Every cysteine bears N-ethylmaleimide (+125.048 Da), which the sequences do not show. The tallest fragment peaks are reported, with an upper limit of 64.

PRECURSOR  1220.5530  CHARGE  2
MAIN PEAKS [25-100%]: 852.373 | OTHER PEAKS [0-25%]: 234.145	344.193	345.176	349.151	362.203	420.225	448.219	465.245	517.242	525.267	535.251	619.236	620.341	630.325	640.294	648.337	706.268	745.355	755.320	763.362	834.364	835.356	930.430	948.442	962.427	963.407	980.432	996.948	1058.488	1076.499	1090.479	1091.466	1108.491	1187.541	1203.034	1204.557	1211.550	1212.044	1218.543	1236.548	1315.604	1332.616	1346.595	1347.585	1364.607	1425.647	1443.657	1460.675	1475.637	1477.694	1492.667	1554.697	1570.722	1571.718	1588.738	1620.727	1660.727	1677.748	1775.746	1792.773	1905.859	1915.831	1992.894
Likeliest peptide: VGSGFSIDGQQQQQQPDDYQSK (high, 98%)
Modified residues: none; Calculated monoisotopic mass: 2439.0939 Da; Matched intensity: 96%; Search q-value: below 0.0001; Protein match: Protein lingerer (lig, Q86S05); Location: 620-641; Observed mass: 2439.091 Da; Order taken from the database: V1-F5, S21-K22
Explained peaks:
y_2	234.145
y_3-H2O	344.193
y_3-NH3	345.176
int. GSGF	349.151
y_3	362.203
a_5	420.225
b_5	448.219
b_6-H2O	517.242
y_4	525.267
b_6	535.251
int. PDDYQ	619.236
a_7	620.341
b_7-H2O	630.325
y_5	640.294
b_7	648.337
int. PDDYQS	706.268
b_8-H2O	745.355
y_6	755.320
b_8	763.362
y_7-H2O	834.364
y_7	852.373
b_10-H2O	930.430
b_10	948.442
y_8-H2O	962.427
y_8-NH3	963.407
y_8	980.432
y_17²⁺	996.948
b_11-H2O	1058.488
b_11	1076.499
y_9-H2O	1090.479
y_9-NH3	1091.466
y_9	1108.491
b_12-NH3	1187.541
b_12	1204.557
prec-H2O²⁺	1211.550
prec-NH3²⁺	1212.044
y_10-H2O	1218.543
y_10	1236.548
b_13	1332.616
y_11-H2O	1346.595
y_11-NH3	1347.585
y_11	1364.607
b_14-NH3	1443.657
b_14	1460.675
y_12-NH3	1475.637
y_12	1492.667
b_15-H2O	1570.722
b_15-NH3	1571.718
b_15	1588.738
y_13	1620.727
y_14-NH3	1660.727
y_14	1677.748
y_15-NH3	1775.746
y_15	1792.773
y_16	1905.859
b_18	1915.831
y_17	1992.894

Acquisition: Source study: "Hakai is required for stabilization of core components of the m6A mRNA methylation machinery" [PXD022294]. The sample material stems from Drosophila melanogaster. Experimental condition: strain: S2R+; material: cells; genotype: control knockdown (lacZ dsRNA). The peptides come from proteins digested with trypsin. Acquisition: HCD on Q Exactive Plus.